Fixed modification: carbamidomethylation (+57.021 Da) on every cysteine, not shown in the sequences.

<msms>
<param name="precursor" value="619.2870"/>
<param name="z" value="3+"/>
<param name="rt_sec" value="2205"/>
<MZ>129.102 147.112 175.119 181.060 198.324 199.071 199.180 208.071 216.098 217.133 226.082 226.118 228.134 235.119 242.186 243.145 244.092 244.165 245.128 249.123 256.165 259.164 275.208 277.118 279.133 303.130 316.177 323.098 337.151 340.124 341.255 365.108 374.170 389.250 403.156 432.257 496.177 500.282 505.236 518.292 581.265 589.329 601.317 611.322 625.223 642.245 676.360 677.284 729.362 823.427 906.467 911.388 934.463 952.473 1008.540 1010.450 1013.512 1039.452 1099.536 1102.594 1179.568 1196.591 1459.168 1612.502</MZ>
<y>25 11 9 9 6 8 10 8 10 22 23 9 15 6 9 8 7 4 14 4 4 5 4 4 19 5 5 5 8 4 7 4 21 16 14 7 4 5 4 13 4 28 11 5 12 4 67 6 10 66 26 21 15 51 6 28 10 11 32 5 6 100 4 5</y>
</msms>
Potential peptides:
1. ENNSNTPFEFSAENKK (99%)
PTMs: none; Monoisotopic mass: 1854.8384 Da; Share of listed intensity explained: 62%; Source protein: Putative nadh-ubiquinone oxidoreductase 24 kD subunit (G4VK53); Position in protein: 40-55; Observed mass: 1854.839 Da
Peak labels: 129.102 -> y1-H2O, 147.112 -> y1, 216.098 -> a2, 217.133 -> int(PF-CO), 226.082 -> b2-H2O, 243.145 -> int(NK), 244.092 -> b2, 245.128 -> int(PF), 249.123 -> int(FE-CO), 275.208 -> y2, 277.118 -> int(FE), 303.130 -> int(SNT), 340.124 -> b3-H2O, 374.170 -> int(PFE), 389.250 -> y3, 500.282 -> y4-H2O, 518.292 -> y4, 589.329 -> y5, 642.245 -> b6-H2O, 676.360 -> y6, 823.427 -> y7, 934.463 -> y8-H2O, 952.473 -> y8, 1099.536 -> y9, 1179.568 -> y10-NH3, 1196.591 -> y10

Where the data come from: This one is from Schistosoma mansoni. The sample: material: esophageal fragment of adult worm; time: adult, 45 days after mouse infection. Digest: trypsin. MS instrument: Q Exactive HF.